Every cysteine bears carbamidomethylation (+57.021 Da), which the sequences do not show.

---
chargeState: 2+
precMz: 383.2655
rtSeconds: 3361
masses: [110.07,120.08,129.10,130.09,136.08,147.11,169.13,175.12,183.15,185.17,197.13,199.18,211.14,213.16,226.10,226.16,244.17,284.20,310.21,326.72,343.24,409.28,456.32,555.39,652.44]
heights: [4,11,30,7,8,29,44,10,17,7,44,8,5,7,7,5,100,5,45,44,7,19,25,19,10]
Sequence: LPVIVPK, 99%
Mods: none
Elemental formula: C38H68N8O8
Calculated monoisotopic mass: 764.5160 Da
Explained intensity: 90%
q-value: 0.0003
From protein: Large ribosomal subunit protein mL46 (LOC101266363, A0A3Q7I5Y0)
Residues: 35-41
Species: Solanum lycopersicum
Neutral mass: 764.516 Da
Peak identities: y2 = 244.17, b3 = 310.21, y6++ = 326.72, internal PV-CO = 169.13, internal PV = 197.13, y1-H2O = 129.10, y1 = 147.11, y4 = 456.32, internal PVIV = 409.28, y5 = 555.39, a2 = 183.15, y6 = 652.44, y3 = 343.24, y1-NH3 = 130.09, internal VI-CO = 185.17, internal VI = 213.16, b2 = 211.14, y2-H2O = 226.16

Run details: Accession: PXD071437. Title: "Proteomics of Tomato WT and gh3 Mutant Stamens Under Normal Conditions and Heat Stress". Species: Solanum lycopersicum. Sample details: strain: Micro-Tom; material: stamens from 10 mm floral buds. The digesting enzyme was trypsin. Data acquired on Q Exactive.